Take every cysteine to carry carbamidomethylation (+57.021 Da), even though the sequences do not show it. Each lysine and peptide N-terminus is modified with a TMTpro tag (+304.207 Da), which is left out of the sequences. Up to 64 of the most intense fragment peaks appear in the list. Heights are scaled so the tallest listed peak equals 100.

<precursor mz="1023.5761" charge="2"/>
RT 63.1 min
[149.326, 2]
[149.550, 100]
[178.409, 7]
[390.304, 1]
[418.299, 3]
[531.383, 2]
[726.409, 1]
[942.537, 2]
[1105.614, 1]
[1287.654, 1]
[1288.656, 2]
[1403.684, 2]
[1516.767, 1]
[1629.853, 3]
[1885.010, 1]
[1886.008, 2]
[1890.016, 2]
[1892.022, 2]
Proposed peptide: ILIDESEPTTNIQIR (90%)
Monoisotopic mass: 2045.1329 Da; Mass error: +2.3 ppm; Protein: NSFL1 cofactor p47 (NSFL1C, Q9UNZ2); Taxon: Homo sapiens
Annotated peaks: a1+ at 390.304 | b1+ at 418.299 | b2+ at 531.383 | y8+ at 942.537 | y11+ at 1287.654

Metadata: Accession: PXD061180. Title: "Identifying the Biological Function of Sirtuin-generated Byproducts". Organism(s): Homo sapiens. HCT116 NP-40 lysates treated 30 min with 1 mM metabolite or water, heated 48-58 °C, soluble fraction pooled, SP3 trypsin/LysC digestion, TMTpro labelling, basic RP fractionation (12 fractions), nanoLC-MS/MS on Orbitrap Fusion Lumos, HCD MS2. Experimental condition: strain: HCT116; material: cell lysate; extract: soluble fraction after 48-58 °C heat gradient; multiplexed treatments: water control, O-acetyl-ADP-ribose, ADP-ribose, nicotinamide, NAD, AMP (1 mM each). The peptides result from digestion with trypsin. Data were collected with HCD fragmentation on Orbitrap Fusion Lumos.